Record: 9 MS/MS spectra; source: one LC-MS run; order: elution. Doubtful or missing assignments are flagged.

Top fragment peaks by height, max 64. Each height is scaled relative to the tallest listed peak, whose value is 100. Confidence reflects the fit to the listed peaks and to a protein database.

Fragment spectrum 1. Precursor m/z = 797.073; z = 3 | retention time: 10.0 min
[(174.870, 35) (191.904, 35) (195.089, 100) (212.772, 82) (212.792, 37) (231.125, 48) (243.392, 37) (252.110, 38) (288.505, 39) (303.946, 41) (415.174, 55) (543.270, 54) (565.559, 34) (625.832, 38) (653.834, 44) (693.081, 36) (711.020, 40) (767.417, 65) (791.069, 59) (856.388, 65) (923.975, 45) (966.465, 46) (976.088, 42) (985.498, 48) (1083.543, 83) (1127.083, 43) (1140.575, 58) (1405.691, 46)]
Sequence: HGGYKPTDKH[Carbamidomethyl]KTDLNHENLK, 0.15 or HGGYKPTDKHK[Carbamidomethyl]TDLNHENLK, 0.05 or HGGYKPTDK[Carbamidomethyl]HKTDLNHENLK, 0.05 or HGGYKPTDKHKTDLNH[Carbamidomethyl]ENLK, 0.05
The peaks do not settle the modification site.
Observed mass: 2388.197 Da
Ion assignments (first sequence):
[(174.870, 35) [?] (191.904, 35) [?] (195.089, 100) [b2] (212.772, 82) [?] (212.792, 37) [?] (231.125, 48) [?] (243.392, 37) [?] (252.110, 38) [b3] (288.505, 39) [?] (303.946, 41) [?] (415.174, 55) [b4] (543.270, 54) [b5] (565.559, 34) [?] (625.832, 38) [?] (653.834, 44) [b11^2+] (693.081, 36) [?] (711.020, 40) [?] (767.417, 65) [y12^2+] (791.069, 59) [prec-H2O^3+] (856.388, 65) [b8] (923.975, 45) [y15^2+] (966.465, 46) [b9-H2O] (976.088, 42) [?] (985.498, 48) [?] (1083.543, 83) [y9] (1127.083, 43) [?] (1140.575, 58) [?] (1405.691, 46) [?]]

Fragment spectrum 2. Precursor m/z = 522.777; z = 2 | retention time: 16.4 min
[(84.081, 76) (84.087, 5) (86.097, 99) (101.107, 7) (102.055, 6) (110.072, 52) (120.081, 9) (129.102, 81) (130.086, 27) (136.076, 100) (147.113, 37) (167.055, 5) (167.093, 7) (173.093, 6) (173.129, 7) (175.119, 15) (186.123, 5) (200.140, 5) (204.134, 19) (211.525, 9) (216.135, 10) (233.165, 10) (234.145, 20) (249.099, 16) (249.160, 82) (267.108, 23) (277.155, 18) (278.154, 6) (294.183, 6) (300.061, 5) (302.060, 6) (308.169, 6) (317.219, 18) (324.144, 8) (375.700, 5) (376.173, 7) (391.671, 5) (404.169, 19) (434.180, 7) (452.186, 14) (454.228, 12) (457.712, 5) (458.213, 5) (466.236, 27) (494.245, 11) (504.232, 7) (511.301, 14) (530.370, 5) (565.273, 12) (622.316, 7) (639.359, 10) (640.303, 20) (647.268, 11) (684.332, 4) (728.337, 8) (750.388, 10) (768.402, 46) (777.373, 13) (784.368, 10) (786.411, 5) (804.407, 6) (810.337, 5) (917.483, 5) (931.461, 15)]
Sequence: LYEQH[Carbamidomethyl]LGK, 0.90
Matched intensity: 68% | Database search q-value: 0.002 | Observed mass: 1043.539 Da
Ion assignments:
[(84.081, 76) [imm. K-NH3] (84.087, 5) [?] (86.097, 99) [imm. L/I] (101.107, 7) [imm. K] (102.055, 6) [imm. E] (110.072, 52) [imm. H] (120.081, 9) [?] (129.102, 81) [y1-H2O] (130.086, 27) [y1-NH3] (136.076, 100) [imm. Y] (147.113, 37) [y1] (167.055, 5) [?] (167.093, 7) [?] (173.093, 6) [?] (173.129, 7) [?] (175.119, 15) [?] (186.123, 5) [y2-H2O] (200.140, 5) [?] (204.134, 19) [y2] (211.525, 9) [?] (216.135, 10) [?] (233.165, 10) [?] (234.145, 20) [?] (249.099, 16) [?] (249.160, 82) [a2] (267.108, 23) [?] (277.155, 18) [b2] (278.154, 6) [?] (294.183, 6) [?] (300.061, 5) [?] (302.060, 6) [?] (308.169, 6) [?] (317.219, 18) [y3] (324.144, 8) [?] (375.700, 5) [y6-H2O^2+] (376.173, 7) [?] (391.671, 5) [?] (404.169, 19) [?] (434.180, 7) [?] (452.186, 14) [?] (454.228, 12) [?] (457.712, 5) [?] (458.213, 5) [?] (466.236, 27) [y7^2+] (494.245, 11) [?] (504.232, 7) [?] (511.301, 14) [y4] (530.370, 5) [?] (565.273, 12) [internal EQH[Carbamidomethyl]L] (622.316, 7) [?] (639.359, 10) [y5] (640.303, 20) [?] (647.268, 11) [?] (684.332, 4) [?] (728.337, 8) [b5] (750.388, 10) [y6-H2O] (768.402, 46) [y6] (777.373, 13) [?] (784.368, 10) [?] (786.411, 5) [?] (804.407, 6) [?] (810.337, 5) [?] (917.483, 5) [?] (931.461, 15) [y7]]

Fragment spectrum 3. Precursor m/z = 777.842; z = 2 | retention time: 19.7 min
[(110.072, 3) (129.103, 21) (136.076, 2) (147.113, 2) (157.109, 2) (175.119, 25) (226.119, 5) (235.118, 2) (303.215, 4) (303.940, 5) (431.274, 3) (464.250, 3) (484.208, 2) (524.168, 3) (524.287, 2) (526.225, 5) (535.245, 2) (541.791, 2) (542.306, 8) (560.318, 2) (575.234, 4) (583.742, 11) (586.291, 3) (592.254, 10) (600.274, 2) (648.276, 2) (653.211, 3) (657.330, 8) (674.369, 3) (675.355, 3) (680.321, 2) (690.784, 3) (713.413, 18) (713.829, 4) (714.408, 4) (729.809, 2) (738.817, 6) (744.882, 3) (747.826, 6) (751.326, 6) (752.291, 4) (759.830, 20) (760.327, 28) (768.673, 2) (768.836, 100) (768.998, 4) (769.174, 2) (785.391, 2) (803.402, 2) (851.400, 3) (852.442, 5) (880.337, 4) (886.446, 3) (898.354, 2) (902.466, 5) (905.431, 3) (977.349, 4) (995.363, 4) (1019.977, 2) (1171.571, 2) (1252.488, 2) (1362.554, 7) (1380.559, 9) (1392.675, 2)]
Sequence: ELENEVENEQKR, carrying a potassium ion in place of a proton (+37.956 Da) at an undetermined site, 0.90
Observed mass: 1553.669 Da
Ion assignments:
[(110.072, 3) [?] (129.103, 21) [?] (136.076, 2) [?] (147.113, 2) [?] (157.109, 2) [y1-H2O] (175.119, 25) [y1] (226.119, 5) [?] (235.118, 2) [?] (303.215, 4) [y2] (303.940, 5) [?] (431.274, 3) [y3] (464.250, 3) [?] (484.208, 2) [?] (524.168, 3) [b4] (524.287, 2) [?] (526.225, 5) [?] (535.245, 2) [?] (541.791, 2) [?] (542.306, 8) [y4-H2O] (560.318, 2) [y4] (575.234, 4) [?] (583.742, 11) [?] (586.291, 3) [?] (592.254, 10) [?] (600.274, 2) [?] (648.276, 2) [?] (653.211, 3) [b5] (657.330, 8) [y5-NH3] (674.369, 3) [y5] (675.355, 3) [?] (680.321, 2) [?] (690.784, 3) [b11^2+] (713.413, 18) [?] (713.829, 4) [?] (714.408, 4) [?] (729.809, 2) [?] (738.817, 6) [?] (744.882, 3) [?] (747.826, 6) [?] (751.326, 6) [?] (752.291, 4) [b6] (759.830, 20) [?] (760.327, 28) [?] (768.673, 2) [?] (768.836, 100) [prec-H2O^2+] (768.998, 4) [?] (769.174, 2) [?] (785.391, 2) [y6-H2O] (803.402, 2) [y6] (851.400, 3) [?] (852.442, 5) [?] (880.337, 4) [?] (886.446, 3) [?] (898.354, 2) [?] (902.466, 5) [y7] (905.431, 3) [?] (977.349, 4) [b8-H2O] (995.363, 4) [b8] (1019.977, 2) [?] (1171.571, 2) [?] (1252.488, 2) [b10] (1362.554, 7) [b11-H2O] (1380.559, 9) [b11] (1392.675, 2) [?]]

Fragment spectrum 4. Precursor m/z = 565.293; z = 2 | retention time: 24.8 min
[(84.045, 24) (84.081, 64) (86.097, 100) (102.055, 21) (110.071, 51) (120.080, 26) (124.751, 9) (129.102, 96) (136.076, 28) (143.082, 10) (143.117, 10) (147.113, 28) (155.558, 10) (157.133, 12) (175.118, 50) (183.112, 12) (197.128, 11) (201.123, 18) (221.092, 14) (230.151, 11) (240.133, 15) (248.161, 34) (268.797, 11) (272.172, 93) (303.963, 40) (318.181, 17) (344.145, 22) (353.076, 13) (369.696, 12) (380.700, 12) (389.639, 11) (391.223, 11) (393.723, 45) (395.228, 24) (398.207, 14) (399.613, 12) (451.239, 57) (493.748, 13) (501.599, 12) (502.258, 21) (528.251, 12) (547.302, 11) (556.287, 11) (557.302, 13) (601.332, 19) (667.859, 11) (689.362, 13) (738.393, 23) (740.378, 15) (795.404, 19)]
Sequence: YGLGHVTEPR picked at isotope +1, 0.99
Matched intensity: 41% | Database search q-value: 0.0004 | Source protein: Perilipin-4 (Plin4, O88492) | Observed mass: 1128.571 Da (M+1 peak)
Ion assignments:
[(84.045, 24) [imm. E-H2O] (84.081, 64) [?] (86.097, 100) [imm. L/I] (102.055, 21) [imm. E] (110.071, 51) [imm. H] (120.080, 26) [?] (124.751, 9) [?] (129.102, 96) [?] (136.076, 28) [imm. Y] (143.082, 10) [?] (143.117, 10) [?] (147.113, 28) [?] (155.558, 10) [?] (157.133, 12) [?] (175.118, 50) [y1] (183.112, 12) [?] (197.128, 11) [?] (201.123, 18) [?] (221.092, 14) [b2] (230.151, 11) [?] (240.133, 15) [?] (248.161, 34) [?] (268.797, 11) [?] (272.172, 93) [y2] (303.963, 40) [?] (318.181, 17) [?] (344.145, 22) [?] (353.076, 13) [?] (369.696, 12) [y6^2+] (380.700, 12) [?] (389.639, 11) [?] (391.223, 11) [?] (393.723, 45) [?] (395.228, 24) [?] (398.207, 14) [y7^2+] (399.613, 12) [?] (451.239, 57) [?] (493.748, 13) [?] (501.599, 12) [?] (502.258, 21) [y4] (528.251, 12) [b5] (547.302, 11) [?] (556.287, 11) [prec-NH3^2+] (557.302, 13) [?] (601.332, 19) [y5] (667.859, 11) [?] (689.362, 13) [?] (738.393, 23) [y6] (740.378, 15) [?] (795.404, 19) [y7]]

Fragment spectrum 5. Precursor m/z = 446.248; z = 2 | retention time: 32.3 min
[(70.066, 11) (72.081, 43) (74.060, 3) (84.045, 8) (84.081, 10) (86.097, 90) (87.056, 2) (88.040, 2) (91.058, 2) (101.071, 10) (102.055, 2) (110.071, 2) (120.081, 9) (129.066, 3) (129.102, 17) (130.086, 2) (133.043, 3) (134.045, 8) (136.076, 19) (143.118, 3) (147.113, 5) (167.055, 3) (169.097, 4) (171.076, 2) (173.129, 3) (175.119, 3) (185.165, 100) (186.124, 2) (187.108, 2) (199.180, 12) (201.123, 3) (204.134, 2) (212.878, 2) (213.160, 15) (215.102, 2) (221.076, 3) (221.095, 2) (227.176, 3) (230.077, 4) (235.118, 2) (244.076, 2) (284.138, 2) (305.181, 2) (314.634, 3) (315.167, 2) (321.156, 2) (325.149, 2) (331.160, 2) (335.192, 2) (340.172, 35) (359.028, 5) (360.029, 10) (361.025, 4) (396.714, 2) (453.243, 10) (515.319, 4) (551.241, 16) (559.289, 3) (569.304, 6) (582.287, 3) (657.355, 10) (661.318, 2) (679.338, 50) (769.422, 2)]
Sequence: VIPELNGK + a sodium ion in place of a proton (+21.982 Da) (site open), 0.90
Observed mass: 890.481 Da
Ion assignments:
[(70.066, 11) [imm. P] (72.081, 43) [imm. V] (74.060, 3) [?] (84.045, 8) [?] (84.081, 10) [imm. K-NH3] (86.097, 90) [imm. L/I] (87.056, 2) [imm. N] (88.040, 2) [?] (91.058, 2) [?] (101.071, 10) [?] (102.055, 2) [?] (110.071, 2) [?] (120.081, 9) [?] (129.066, 3) [?] (129.102, 17) [y1-H2O] (130.086, 2) [y1-NH3] (133.043, 3) [?] (134.045, 8) [?] (136.076, 19) [?] (143.118, 3) [?] (147.113, 5) [y1] (167.055, 3) [?] (169.097, 4) [?] (171.076, 2) [?] (173.129, 3) [?] (175.119, 3) [?] (185.165, 100) [a2] (186.124, 2) [y2-H2O] (187.108, 2) [y2-NH3] (199.180, 12) [?] (201.123, 3) [?] (204.134, 2) [y2] (212.878, 2) [?] (213.160, 15) [b2] (215.102, 2) [?] (221.076, 3) [?] (221.095, 2) [?] (227.176, 3) [?] (230.077, 4) [?] (235.118, 2) [?] (244.076, 2) [?] (284.138, 2) [?] (305.181, 2) [?] (314.634, 3) [?] (315.167, 2) [?] (321.156, 2) [?] (325.149, 2) [?] (331.160, 2) [?] (335.192, 2) [?] (340.172, 35) [y6^2+] (359.028, 5) [?] (360.029, 10) [?] (361.025, 4) [?] (396.714, 2) [y7^2+] (453.243, 10) [?] (515.319, 4) [?] (551.241, 16) [?] (559.289, 3) [?] (569.304, 6) [?] (582.287, 3) [y5] (657.355, 10) [?] (661.318, 2) [?] (679.338, 50) [y6] (769.422, 2) [?]]

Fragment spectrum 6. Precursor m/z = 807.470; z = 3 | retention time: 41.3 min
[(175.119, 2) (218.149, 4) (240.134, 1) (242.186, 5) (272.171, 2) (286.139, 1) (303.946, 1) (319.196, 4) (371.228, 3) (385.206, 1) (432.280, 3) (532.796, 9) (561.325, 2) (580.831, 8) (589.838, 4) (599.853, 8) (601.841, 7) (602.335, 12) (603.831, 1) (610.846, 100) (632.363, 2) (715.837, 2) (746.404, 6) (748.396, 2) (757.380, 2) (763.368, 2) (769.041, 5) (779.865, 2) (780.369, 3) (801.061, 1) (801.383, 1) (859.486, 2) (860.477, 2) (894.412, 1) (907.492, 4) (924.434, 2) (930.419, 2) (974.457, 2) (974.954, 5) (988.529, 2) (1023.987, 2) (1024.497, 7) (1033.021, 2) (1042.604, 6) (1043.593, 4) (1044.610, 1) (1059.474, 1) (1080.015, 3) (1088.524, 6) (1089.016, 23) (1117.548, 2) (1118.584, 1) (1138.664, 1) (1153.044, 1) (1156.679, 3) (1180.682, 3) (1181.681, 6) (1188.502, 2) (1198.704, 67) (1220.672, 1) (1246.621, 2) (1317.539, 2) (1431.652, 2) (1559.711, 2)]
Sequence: unknown
Observed mass: 2419.388 Da

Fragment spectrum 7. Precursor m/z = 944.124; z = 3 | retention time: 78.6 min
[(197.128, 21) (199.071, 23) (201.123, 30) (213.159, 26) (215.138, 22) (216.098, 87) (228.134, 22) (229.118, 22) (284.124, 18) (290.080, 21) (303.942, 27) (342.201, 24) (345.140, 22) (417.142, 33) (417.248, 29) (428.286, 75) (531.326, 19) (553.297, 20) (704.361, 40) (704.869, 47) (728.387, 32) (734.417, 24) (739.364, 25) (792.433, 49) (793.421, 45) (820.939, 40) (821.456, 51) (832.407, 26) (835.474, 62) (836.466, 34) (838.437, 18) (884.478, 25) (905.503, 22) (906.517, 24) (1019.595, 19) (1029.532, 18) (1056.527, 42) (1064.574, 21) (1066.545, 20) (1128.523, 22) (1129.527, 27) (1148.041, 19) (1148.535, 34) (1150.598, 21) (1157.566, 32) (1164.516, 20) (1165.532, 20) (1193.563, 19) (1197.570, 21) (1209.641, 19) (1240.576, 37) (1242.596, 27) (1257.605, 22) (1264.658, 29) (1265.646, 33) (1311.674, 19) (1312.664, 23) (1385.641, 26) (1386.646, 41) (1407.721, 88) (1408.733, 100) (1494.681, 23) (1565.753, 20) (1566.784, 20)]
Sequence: NTEVSLEC[Carbamidomethyl]ELSGTPPFEVVWYKDK picked at isotope +3, 0.90
Matched intensity: 22% | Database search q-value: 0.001 | Source protein: Titin (Ttn, A2ASS6) | Observed mass: 2829.350 Da (M+3 peak)
Ion assignments:
[(197.128, 21) [?] (199.071, 23) [b2-NH3] (201.123, 30) [?] (213.159, 26) [?] (215.138, 22) [?] (216.098, 87) [b2] (228.134, 22) [?] (229.118, 22) [?] (284.124, 18) [?] (290.080, 21) [?] (303.942, 27) [?] (342.201, 24) [?] (345.140, 22) [b3] (417.142, 33) [?] (417.248, 29) [?] (428.286, 75) [?] (531.326, 19) [?] (553.297, 20) [y4] (704.361, 40) [y11^2+] (704.869, 47) [?] (728.387, 32) [?] (734.417, 24) [?] (739.364, 25) [y5] (792.433, 49) [?] (793.421, 45) [?] (820.939, 40) [?] (821.456, 51) [?] (832.407, 26) [?] (835.474, 62) [?] (836.466, 34) [?] (838.437, 18) [y6] (884.478, 25) [?] (905.503, 22) [?] (906.517, 24) [?] (1019.595, 19) [?] (1029.532, 18) [?] (1056.527, 42) [?] (1064.574, 21) [?] (1066.545, 20) [y8] (1128.523, 22) [?] (1129.527, 27) [?] (1148.041, 19) [?] (1148.535, 34) [?] (1150.598, 21) [?] (1157.566, 32) [?] (1164.516, 20) [?] (1165.532, 20) [?] (1193.563, 19) [?] (1197.570, 21) [?] (1209.641, 19) [?] (1240.576, 37) [?] (1242.596, 27) [?] (1257.605, 22) [?] (1264.658, 29) [?] (1265.646, 33) [?] (1311.674, 19) [?] (1312.664, 23) [?] (1385.641, 26) [?] (1386.646, 41) [?] (1407.721, 88) [y11] (1408.733, 100) [y11 isotope] (1494.681, 23) [?] (1565.753, 20) [?] (1566.784, 20) [?]]

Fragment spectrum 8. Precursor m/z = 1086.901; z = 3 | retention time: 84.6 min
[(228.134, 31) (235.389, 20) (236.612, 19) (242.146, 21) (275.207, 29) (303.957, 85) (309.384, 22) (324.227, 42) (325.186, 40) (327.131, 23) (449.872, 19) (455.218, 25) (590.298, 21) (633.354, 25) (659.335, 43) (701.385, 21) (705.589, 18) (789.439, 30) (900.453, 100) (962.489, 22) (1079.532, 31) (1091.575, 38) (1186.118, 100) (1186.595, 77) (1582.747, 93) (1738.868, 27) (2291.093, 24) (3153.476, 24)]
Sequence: NLPLIYGDPPPEVIGVPLEDLDPYYSDKK picked at isotope +2, 0.90
Matched intensity: 43% | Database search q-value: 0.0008 | Source protein: Sodium channel protein type 4 subunit alpha (Scn4a, Q9ER60) | Observed mass: 3257.681 Da (M+2 peak)
Ion assignments:
[(228.134, 31) [b2] (235.389, 20) [?] (236.612, 19) [?] (242.146, 21) [?] (275.207, 29) [y2] (303.957, 85) [?] (309.384, 22) [?] (324.227, 42) [internal LPL] (325.186, 40) [b3] (327.131, 23) [?] (449.872, 19) [?] (455.218, 25) [?] (590.298, 21) [?] (633.354, 25) [?] (659.335, 43) [?] (701.385, 21) [?] (705.589, 18) [?] (789.439, 30) [?] (900.453, 100) [y7] (962.489, 22) [?] (1079.532, 31) [?] (1091.575, 38) [?] (1186.118, 100) [y21^2+] (1186.595, 77) [?] (1582.747, 93) [y13] (1738.868, 27) [y15] (2291.093, 24) [?] (3153.476, 24) [?]]

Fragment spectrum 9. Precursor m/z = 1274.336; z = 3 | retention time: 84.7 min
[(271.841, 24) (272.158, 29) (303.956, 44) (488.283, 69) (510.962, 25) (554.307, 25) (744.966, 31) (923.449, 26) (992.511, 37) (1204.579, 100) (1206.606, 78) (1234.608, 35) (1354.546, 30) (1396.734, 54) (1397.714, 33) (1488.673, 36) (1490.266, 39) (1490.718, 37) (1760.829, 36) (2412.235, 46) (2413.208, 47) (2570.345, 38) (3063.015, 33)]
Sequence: ISAINDAGVGEPAVIPNVEIVEKEVAPDFELDAELR picked at isotope +2, 0.55
Observed mass: 3819.986 Da (M+2 peak)
Ion assignments:
[(271.841, 24) [?] (272.158, 29) [b3] (303.956, 44) [?] (488.283, 69) [y4] (510.962, 25) [?] (554.307, 25) [?] (744.966, 31) [?] (923.449, 26) [?] (992.511, 37) [y8] (1204.579, 100) [y10] (1206.606, 78) [y21^2+] (1234.608, 35) [?] (1354.546, 30) [?] (1396.734, 54) [y25^2+] (1397.714, 33) [?] (1488.673, 36) [?] (1490.266, 39) [?] (1490.718, 37) [?] (1760.829, 36) [?] (2412.235, 46) [y21] (2413.208, 47) [?] (2570.345, 38) [?] (3063.015, 33) [?]]

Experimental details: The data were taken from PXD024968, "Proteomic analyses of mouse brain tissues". The sample under study is from Mus musculus. Protein cleavage by trypsin. Run on Q Exactive HF, fragmented with HCD.